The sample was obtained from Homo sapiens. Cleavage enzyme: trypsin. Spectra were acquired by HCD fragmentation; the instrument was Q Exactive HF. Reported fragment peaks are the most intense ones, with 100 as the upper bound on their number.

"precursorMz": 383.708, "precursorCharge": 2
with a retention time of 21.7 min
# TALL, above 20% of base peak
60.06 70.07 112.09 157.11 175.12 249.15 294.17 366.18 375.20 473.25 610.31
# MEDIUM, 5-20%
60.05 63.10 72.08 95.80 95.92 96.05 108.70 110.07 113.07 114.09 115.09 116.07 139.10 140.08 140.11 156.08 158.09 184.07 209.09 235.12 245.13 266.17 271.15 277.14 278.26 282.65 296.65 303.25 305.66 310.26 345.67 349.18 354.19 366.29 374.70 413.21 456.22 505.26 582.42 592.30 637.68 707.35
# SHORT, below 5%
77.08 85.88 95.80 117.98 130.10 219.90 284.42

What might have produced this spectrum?
RHPGGSR [85%]

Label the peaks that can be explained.
175.12 -> y_1 +R, 473.25 -> y_5, 610.31 -> y_6 +H, 305.66 -> y_6++, 294.17 -> b_2 +RH, 505.26 -> b_5 +PGG, 592.30 -> b_6 +S, 296.65 -> b_6++, 157.11 -> y_1-H2O, 158.09 -> y_1-NH3, 456.22 -> y_5-NH3, 277.14 -> b_2-NH3, 266.17 -> a_2, 374.70 -> prec-H2O++, 375.20 -> prec-NH3++, 235.12 -> int(HP), 60.05 -> imm. S, 70.07 -> imm. P, 110.07 -> imm. H, 112.09 -> imm. R-NH3